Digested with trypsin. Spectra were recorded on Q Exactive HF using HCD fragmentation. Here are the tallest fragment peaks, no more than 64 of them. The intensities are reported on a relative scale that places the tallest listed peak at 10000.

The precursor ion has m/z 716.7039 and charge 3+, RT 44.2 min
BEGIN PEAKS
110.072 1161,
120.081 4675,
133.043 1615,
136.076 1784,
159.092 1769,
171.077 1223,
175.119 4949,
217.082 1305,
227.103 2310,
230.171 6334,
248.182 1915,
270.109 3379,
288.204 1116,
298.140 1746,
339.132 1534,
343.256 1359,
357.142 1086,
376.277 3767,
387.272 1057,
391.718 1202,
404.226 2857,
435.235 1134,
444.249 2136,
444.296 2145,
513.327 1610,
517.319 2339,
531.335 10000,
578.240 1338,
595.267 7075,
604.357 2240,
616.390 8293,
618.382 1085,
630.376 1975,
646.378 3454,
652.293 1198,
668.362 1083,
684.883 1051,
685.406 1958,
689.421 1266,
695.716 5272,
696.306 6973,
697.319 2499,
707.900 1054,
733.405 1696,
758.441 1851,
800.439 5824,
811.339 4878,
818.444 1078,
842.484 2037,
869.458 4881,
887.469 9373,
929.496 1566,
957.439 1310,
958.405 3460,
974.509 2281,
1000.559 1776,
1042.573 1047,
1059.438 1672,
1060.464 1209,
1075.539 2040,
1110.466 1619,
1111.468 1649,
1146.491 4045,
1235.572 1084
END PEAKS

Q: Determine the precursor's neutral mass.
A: Taking the proton mass 1.00728 off the m/z and then multiplying by 3 gives 2147.090 Da.

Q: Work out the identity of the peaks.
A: 175.119 y1 +R | 288.204 y2 +L | 387.272 y3 +V | 630.376 y5 +GW | 758.441 y6 +Q | 887.469 y7 +E | 444.249 y7 2+ | 974.509 y8 +S | 1075.539 y9 +T | 1235.572 y10 +C[Carbamidomethyl] | 517.319 b3 +[TMT6plex]-SVT | 616.390 b4 +V | 842.484 b6 +PE | 869.458 y7-H2O | 435.235 y7-H2O 2+ | 298.140 int. PEA | 133.043 Imm-C(cam) | 159.092 Imm-W | 230.171 whole tag

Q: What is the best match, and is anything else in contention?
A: [TMT6plex]-SVTVPEAC[Carbamidomethyl]TSEQGWVLR 99%

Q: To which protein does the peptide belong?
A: Apolipoprotein N (Apon, A6KSB3), residues 147 to 163.

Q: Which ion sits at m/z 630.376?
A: m/z 630.376 is labelled y5, which refers to the last 5 residues (GWVLR), charge 1+.

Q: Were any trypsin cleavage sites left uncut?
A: Missed cleavages: none.